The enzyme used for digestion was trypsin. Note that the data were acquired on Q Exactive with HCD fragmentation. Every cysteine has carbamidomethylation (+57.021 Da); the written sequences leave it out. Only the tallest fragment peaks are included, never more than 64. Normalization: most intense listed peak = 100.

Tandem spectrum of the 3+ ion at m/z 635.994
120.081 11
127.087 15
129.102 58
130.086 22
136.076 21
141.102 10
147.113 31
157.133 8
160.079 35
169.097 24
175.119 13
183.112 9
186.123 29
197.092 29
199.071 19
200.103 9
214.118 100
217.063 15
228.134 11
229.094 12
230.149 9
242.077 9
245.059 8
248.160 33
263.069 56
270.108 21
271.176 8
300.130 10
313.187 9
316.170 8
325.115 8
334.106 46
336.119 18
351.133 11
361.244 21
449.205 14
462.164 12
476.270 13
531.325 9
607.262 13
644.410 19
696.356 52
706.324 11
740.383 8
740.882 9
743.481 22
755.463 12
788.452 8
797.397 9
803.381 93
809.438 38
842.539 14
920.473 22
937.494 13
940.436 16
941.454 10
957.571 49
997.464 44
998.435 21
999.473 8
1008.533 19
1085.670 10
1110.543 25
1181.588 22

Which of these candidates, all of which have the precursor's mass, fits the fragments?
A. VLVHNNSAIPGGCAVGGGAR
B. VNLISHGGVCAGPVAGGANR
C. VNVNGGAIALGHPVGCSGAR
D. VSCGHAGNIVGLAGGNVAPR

Answer: C (VNVNGGAIALGHPVGCSGAR). b and y ion matches: 1 for A, 2 for B, 12 for C and 1 for D.

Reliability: 0.99
Assignments: 214.118 -> b2, 803.381 -> y8, 997.464 -> y10, 186.123 -> a2, 197.092 -> b2-17, 1110.543 -> y11, 1181.588 -> y12, 940.436 -> y9, 175.119 -> y1, 607.262 -> y6, 229.094 -> int. NGG, 706.324 -> y7, 300.130 -> int. NGGA, 313.187 -> b3, 797.397 -> y17^2+, 740.882 -> y16^2+ 13C, 740.383 -> y16^2+